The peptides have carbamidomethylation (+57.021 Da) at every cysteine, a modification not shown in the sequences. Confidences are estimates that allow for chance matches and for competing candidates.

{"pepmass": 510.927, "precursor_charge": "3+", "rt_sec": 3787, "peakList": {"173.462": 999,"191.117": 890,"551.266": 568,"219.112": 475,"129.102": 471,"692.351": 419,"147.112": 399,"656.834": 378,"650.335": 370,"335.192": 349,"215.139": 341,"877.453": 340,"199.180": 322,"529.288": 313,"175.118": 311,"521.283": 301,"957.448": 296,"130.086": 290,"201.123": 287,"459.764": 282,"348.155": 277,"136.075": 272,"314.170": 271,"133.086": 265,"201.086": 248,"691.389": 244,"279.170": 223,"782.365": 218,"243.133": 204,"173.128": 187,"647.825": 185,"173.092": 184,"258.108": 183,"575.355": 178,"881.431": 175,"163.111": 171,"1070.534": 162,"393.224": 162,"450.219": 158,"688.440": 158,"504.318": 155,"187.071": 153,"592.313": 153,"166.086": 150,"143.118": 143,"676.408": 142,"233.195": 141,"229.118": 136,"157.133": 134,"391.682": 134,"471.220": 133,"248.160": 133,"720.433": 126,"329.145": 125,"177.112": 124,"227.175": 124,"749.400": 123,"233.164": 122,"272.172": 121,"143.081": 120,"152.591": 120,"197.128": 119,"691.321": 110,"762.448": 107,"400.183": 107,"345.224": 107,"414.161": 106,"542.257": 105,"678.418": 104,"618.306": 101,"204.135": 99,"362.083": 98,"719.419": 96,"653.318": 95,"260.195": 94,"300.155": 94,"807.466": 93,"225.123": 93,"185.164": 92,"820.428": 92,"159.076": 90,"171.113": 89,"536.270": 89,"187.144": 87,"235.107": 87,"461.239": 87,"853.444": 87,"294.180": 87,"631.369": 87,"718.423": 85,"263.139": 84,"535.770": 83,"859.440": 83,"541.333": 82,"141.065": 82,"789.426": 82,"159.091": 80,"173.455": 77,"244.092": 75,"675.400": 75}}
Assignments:
* 147.11 = y1 +K
* 248.16 = y2 +T
* 335.19 = y3 +S
* 450.22 = y4 +D
* 551.27 = y5 +T
* 650.34 = y6 +V
* 749.40 = y7 +V
* 957.45 = y9 +GE[Cation:Na]
* 1070.53 = y10 +L
* 535.77 = y10^2+
* 592.31 = y11^2+ +L
* 656.83 = y12^2+ +E
* 692.35 = y13^2+ +A
* 219.11 = b2 +FA
* 348.16 = b3 +E
* 461.24 = b4 +L
* 782.37 = b7 +LGE[Cation:Na]
* 881.43 = b8 +V
* 129.10 = y1-18
* 130.09 = y1-17
* 647.83 = y12-18^2+
* 191.12 = a2
* 853.44 = a8
* 314.17 = internal AEL
* 536.27 = y10^2+ 13C
Peptide candidates:
#1 FAELLGEVVTDSTK + a sodium ion in place of a proton (+21.982 Da) (site open) (strong, 90%)
Neutral mass: 1529.759 Da

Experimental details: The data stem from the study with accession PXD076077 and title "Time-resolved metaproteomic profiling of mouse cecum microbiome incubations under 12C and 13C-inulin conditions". The peptides result from digestion with trypsin. Instrument: Orbitrap Fusion (fragmentation by HCD).